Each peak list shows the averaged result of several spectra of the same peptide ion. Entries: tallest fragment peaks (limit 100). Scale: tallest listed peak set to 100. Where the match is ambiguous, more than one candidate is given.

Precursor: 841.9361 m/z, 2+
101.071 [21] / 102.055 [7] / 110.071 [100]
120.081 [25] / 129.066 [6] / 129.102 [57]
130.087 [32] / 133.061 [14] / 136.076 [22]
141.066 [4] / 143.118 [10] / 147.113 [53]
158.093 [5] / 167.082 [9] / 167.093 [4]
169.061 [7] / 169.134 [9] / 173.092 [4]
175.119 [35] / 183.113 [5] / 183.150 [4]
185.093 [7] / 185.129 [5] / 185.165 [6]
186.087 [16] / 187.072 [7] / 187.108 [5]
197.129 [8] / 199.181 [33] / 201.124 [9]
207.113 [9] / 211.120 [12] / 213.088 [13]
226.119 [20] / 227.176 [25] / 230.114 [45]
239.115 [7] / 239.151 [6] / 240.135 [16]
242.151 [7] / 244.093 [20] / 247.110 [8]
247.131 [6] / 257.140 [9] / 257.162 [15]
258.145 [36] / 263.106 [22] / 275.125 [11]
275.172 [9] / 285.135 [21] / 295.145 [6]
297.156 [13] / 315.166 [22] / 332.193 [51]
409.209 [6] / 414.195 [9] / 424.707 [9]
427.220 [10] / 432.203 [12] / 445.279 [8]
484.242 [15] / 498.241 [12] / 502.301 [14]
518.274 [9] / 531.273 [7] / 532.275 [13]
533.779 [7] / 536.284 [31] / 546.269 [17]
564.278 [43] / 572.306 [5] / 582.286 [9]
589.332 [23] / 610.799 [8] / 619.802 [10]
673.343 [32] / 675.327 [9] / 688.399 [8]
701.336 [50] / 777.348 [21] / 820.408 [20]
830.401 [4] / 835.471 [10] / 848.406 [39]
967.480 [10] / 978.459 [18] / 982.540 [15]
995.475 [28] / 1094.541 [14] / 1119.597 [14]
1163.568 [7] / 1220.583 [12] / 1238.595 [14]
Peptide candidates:
* E[Glu->pyro-Glu]TITHHFFVSGIGQK, probability 99%
Calculated mass: 1681.8576 Da; Matched intensity: 68%; Backbone bonds with an ion: 12 of 14; Source protein: Prophage lipoprotein Bor homolog (borD, P77330); Protein positions: 35-49; Protein's organism: Escherichia coli; Order taken from the database: E1-T2, I3-T4
Explained peaks: imm H at 110.07, y1-H2O at 129.10, y1 at 147.11, y3 at 332.19, b6 at 701.34, b5 at 564.28, b7 at 848.41, y2-NH3 at 258.15, a6 at 673.34, y1-NH3 at 130.09, a5 at 536.28, b8 at 995.48, imm F at 120.08, y6 at 589.33, y3-NH3 at 315.17, int. HF at 285.14, imm Q at 101.07, a7 at 820.41, b5-H2O at 546.27, int. GQ at 186.09, y2-H2O at 257.16, y9 at 982.54, y10 at 1119.60, y5 at 502.30, b11 at 1238.60, b9 at 1094.54, b2 at 213.09, b8^2 at 498.24, b11-H2O at 1220.58, int. HFF at 432.20, int. TH-CO at 211.12, int. HH at 275.13, b11^2 at 619.80, y8 at 835.47, a8 at 967.48, b4 at 427.22, b7^2 at 424.71, int. HF-CO at 257.14, y2 at 275.17, b10-H2O^2 at 582.29, y7 at 688.40, y4 at 445.28, b11-H2O^2 at 610.80, b10-H2O at 1163.57, int. HFFV at 531.27, a2 at 185.09, int. TH at 239.12, int. FF at 295.15, int. HH-CO at 247.13, b4-H2O at 409.21, int. GQ-CO at 158.09, int. VS at 187.11, y6-NH3 at 572.31, b7-H2O at 830.40

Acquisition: Source species: Escherichia coli. The experiment used HCD for fragmentation.